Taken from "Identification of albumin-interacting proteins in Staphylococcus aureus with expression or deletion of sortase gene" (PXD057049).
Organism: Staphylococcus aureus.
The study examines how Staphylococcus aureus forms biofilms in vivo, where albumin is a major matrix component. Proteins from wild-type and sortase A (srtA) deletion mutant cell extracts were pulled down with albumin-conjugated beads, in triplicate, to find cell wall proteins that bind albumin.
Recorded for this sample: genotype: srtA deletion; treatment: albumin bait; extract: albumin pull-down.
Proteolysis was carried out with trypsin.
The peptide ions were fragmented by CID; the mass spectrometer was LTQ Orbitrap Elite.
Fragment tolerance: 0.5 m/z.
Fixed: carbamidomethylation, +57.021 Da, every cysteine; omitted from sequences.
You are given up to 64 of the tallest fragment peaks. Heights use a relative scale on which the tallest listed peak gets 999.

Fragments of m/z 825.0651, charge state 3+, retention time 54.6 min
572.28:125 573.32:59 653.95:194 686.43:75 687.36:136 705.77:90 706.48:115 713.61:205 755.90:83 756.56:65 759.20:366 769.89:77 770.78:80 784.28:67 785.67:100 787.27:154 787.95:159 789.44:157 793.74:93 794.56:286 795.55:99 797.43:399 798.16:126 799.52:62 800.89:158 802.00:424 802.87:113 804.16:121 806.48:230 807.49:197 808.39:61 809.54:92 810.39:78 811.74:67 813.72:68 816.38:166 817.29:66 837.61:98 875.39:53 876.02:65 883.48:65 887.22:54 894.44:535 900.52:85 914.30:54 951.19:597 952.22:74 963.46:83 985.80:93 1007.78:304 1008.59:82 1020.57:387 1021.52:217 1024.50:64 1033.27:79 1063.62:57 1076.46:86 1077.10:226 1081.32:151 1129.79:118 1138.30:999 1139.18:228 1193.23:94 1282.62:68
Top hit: VVNM[Oxidation]IIDVYKDFGFEDYSFR (high, 99%)
Modifications: oxidation on M4
Elemental formula: C115H165N25O34S
Intensity explained: 51%
Organism: Staphylococcus aureus
Marked peaks:
572.28 125 y4+
573.32 59 unknown
653.95 194 b11++
686.43 75 b6+
687.36 136 y5+
705.77 90 y11++
706.48 115 unknown
713.61 205 unknown
755.90 83 b13++
756.56 65 unknown
759.20 366 y18+++
769.89 77 unknown
770.78 80 unknown
784.28 67 unknown
785.67 100 unknown
787.27 154 y12++
787.95 159 unknown
789.44 157 unknown
793.74 93 unknown
794.56 286 unknown
795.55 99 unknown
797.43 399 unknown
798.16 126 unknown
799.52 62 unknown
800.89 158 unknown
802.00 424 unknown
802.87 113 unknown
804.16 121 unknown
806.48 230 unknown
807.49 197 unknown
808.39 61 unknown
809.54 92 unknown
810.39 78 unknown
811.74 67 unknown
813.72 68 unknown
816.38 166 y6+
817.29 66 y6+ 13C
837.61 98 unknown
875.39 53 unknown
876.02 65 unknown
883.48 65 b8-NH3+
887.22 54 unknown
894.44 535 y14++ or b15++
900.52 85 b8+
914.30 54 unknown
951.19 597 y15++
952.22 74 unknown
963.46 83 y7+
985.80 93 unknown
1007.78 304 y16++
1008.59 82 unknown
1020.57 387 y8+
1021.52 217 y8+ 13C
1024.50 64 unknown
1033.27 79 b17++
1063.62 57 b9+
1076.46 86 b18++
1077.10 226 unknown
1081.32 151 y17++
1129.79 118 unknown
1138.30 999 y18++
1139.18 228 unknown
1193.23 94 unknown
1282.62 68 y10+